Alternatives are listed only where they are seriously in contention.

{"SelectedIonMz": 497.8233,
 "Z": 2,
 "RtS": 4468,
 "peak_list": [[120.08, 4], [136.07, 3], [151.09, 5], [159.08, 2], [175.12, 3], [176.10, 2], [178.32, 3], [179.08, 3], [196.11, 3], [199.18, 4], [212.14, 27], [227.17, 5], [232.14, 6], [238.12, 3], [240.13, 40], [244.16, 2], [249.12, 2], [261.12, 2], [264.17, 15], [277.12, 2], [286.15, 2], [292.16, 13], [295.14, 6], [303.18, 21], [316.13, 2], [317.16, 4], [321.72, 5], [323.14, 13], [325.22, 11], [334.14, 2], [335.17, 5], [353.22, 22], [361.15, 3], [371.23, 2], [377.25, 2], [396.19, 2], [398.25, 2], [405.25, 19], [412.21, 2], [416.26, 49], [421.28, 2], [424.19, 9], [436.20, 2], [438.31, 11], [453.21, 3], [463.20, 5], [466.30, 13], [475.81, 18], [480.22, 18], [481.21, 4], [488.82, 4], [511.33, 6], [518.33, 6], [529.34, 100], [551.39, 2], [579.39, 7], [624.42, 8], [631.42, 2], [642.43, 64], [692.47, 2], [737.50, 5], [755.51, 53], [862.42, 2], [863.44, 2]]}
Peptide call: LVVPGIIGAR [0.75]
Precursor neutral mass: 993.632 Da
Fragment ions: y1 175.12, y3-NH3 286.15, y3 303.18, int(VVPG) 353.22, y4-H2O 398.25, y4 416.26, a5 438.31, b5 466.30, precursor-H2O²⁺ 488.82, y5 529.34, a6 551.39, b6 579.39, b7 692.47

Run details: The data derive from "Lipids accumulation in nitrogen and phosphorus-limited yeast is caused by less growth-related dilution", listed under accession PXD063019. Species listed for the study: Yarrowia lipolytica and Rhodotorula toruloides. Experimental condition: strain: IFO0880; material: cells; method: label-free data-dependent acquisition, Orbitrap Fusion Lumos. Proteins were digested with trypsin. Ions fragmented via HCD.